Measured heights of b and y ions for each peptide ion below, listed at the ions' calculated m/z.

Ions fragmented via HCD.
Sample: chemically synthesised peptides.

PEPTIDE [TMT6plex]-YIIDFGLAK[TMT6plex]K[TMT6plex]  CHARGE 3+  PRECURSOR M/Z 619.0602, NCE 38
376.276 30 y1
393.234 70 b1
402.789 20 y3^2+
459.331 10 y4^2+
487.842 20 y5^2+
506.318 50 b2
561.376 140 y6^2+
618.889 40 y7^2+
619.402 999 b3
675.431 60 y8^2+
731.974 50 y9^2+
733.534 10 y2
734.429 90 b4
740.452 20 b9^2+
804.571 20 y3
881.497 10 b5
938.518 10 b6
974.676 10 y5

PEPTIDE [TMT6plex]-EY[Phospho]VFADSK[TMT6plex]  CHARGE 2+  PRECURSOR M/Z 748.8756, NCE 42
359.213 819 b1
376.276 240 y1
463.308 999 y2
578.335 200 y3
602.242 579 b2
649.372 180 y4
701.311 270 b3
796.440 160 y5
848.379 190 b4
895.509 50 y6
919.416 80 b5
1034.443 160 b6
1138.538 20 y7

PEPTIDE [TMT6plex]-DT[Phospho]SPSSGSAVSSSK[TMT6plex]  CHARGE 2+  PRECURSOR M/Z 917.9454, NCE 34
345.197 649 b1
376.276 250 y1
463.308 220 y2
526.211 490 b2
550.340 200 y3
611.827 60 y11^2+
613.243 100 b3
637.372 589 y4
736.440 140 y5
807.477 140 y6
894.509 90 y7
951.531 160 y8
1038.563 130 y9
1125.595 100 y10
1222.648 949 y11
1309.680 999 y12

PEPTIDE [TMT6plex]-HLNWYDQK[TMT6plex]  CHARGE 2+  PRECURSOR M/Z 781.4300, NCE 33
367.229 829 b1
376.276 250 y1
480.313 400 b2
504.334 999 y2
594.356 360 b3
619.361 210 y3
780.435 220 b4
782.425 450 y4
943.499 80 b5
968.504 200 y5
1058.526 450 b6
1082.547 300 y6
1186.584 50 b7
1195.631 250 y7

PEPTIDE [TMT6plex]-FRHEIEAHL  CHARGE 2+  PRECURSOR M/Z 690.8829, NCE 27
269.161 260 y2
340.198 180 y3
377.239 30 b1
469.241 40 y4
521.288 100 b6^2+
533.340 50 b2
556.806 150 b7^2+
582.325 70 y5
625.336 999 b8^2+
799.441 70 b4
848.426 40 y7
912.525 40 b5
1041.568 160 b6
1112.605 240 b7

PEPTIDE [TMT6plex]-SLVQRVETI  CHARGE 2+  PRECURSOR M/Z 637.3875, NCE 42
132.102 140 y1
233.150 210 y2
317.202 400 b1
407.261 340 b5^2+
430.286 699 b2
456.795 40 b6^2+
521.316 280 b7^2+
529.355 999 b3
571.840 80 b8^2+
617.362 50 y5
657.413 350 b4
745.420 80 y6
844.489 130 y7
957.573 100 y8

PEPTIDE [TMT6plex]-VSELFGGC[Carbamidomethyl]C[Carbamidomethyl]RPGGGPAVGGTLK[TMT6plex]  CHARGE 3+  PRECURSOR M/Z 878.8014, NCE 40
329.239 629 b1
376.276 769 y1
416.271 360 b2
489.360 230 y2
545.313 999 b3
590.407 110 y3
620.367 50 y12^2+
647.429 160 y4
658.397 619 b4
698.339 50 b10^2+
704.450 619 y5
803.519 190 y6
803.887 10 b13^2+
805.466 280 b5
832.398 50 b14^2+
858.448 10 y15^2+
862.487 150 b6
874.556 60 y7
880.924 20 b15^2+
886.958 30 y16^2+
915.469 90 y17^2+
916.443 60 b16^2+
919.509 140 b7
965.977 30 b17^2+
971.609 110 y8
989.003 90 y18^2+
994.488 20 b18^2+
1022.998 30 b19^2+
1028.630 60 y9
1045.546 60 y19^2+
1073.522 40 b20^2+
1079.539 60 b8
1085.652 80 y10
1110.067 30 y20^2+
1130.064 10 b21^2+
1142.673 40 y11
1153.583 120 y21^2+

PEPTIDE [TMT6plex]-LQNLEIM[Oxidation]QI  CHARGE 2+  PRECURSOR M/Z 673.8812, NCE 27
132.102 10 y1
260.160 380 y2
343.254 70 b1
407.196 390 y3
520.280 60 y4
585.356 90 b3
698.440 210 b4
827.482 999 b5
940.567 929 b6
1087.602 559 b7
1215.661 20 b8

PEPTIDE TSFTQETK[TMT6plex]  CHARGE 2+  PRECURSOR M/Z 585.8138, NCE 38
189.087 200 b2
336.155 90 b3
367.716 10 y4^2+
376.276 539 y1
418.240 20 y5^2+
437.203 50 b4
477.323 999 y2
606.366 909 y3
734.425 450 y4
835.472 340 y5
982.541 50 y6

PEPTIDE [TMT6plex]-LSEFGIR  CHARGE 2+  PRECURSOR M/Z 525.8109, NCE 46
175.119 939 y1
288.203 50 y2
343.254 330 b1
345.224 90 y3
430.286 310 b2
492.293 430 y4
559.329 999 b3
621.336 50 y5
706.397 330 b4
708.367 190 y6
763.419 450 b5

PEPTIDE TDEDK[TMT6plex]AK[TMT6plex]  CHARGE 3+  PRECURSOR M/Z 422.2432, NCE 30
217.082 320 b2
346.124 30 b3
376.276 310 y1
402.789 490 y3^2+
447.313 380 y2
460.302 480 y4^2+
524.824 999 y5^2+
582.337 480 y6^2+